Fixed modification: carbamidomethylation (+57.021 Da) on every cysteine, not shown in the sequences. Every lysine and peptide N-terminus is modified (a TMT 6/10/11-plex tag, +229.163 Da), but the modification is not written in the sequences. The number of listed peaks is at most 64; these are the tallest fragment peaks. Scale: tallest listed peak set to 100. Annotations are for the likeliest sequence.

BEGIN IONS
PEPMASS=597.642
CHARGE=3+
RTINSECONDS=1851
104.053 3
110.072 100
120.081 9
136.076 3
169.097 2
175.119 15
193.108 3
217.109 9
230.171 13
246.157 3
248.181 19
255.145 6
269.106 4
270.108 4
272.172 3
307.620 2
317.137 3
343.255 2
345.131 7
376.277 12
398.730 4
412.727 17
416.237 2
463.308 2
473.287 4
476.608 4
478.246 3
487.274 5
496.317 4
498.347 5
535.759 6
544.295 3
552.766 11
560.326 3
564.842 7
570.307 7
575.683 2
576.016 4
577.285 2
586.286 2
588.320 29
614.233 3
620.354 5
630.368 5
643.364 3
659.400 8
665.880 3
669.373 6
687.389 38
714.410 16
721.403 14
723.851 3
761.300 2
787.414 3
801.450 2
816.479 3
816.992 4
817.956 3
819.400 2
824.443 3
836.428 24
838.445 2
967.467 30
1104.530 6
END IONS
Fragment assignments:
104.053  M immonium
110.072  H immonium
120.081  F immonium
175.119  y1
230.171  whole tag
246.157  y2
269.106  internal-HM
412.727  b6 2+
416.237  b2
473.287  y4
478.246  b7 2+
487.274  b3
535.759  b8 2+
552.766  y9 2+
560.326  a4
570.307  b4-H2O
577.285  b9-H2O 2+
586.286  b9 2+
588.320  b4
620.354  y5
669.373  b5-H2O
687.389  b5
721.403  y6
723.851  b11 2+
819.400  y7-NH3
824.443  b6
836.428  y7
967.467  y8
1104.530  y9
Call: GEATVHMDTFQVAR
Conf.: 0.99
Mods: only the fixed ones
Calculated monoisotopic mass: 1789.8984 Da
Explained intensity: 69%
Bond coverage: 12 of 13
Observed mass: 1789.904 Da

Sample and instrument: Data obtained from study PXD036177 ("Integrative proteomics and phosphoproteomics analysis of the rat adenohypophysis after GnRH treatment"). The biological source of the sample is Rattus norvegicus. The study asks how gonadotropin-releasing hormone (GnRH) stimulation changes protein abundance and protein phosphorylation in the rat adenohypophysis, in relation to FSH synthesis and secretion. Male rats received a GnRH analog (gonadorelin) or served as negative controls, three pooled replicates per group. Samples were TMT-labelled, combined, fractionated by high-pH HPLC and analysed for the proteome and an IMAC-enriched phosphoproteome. Experimental condition: material: adenohypophysis; multiplexed conditions: negative control and GnRH (gonadorelin) treated. The digesting enzyme was trypsin. Fragment spectra were generated by HCD and measured on Q Exactive HF.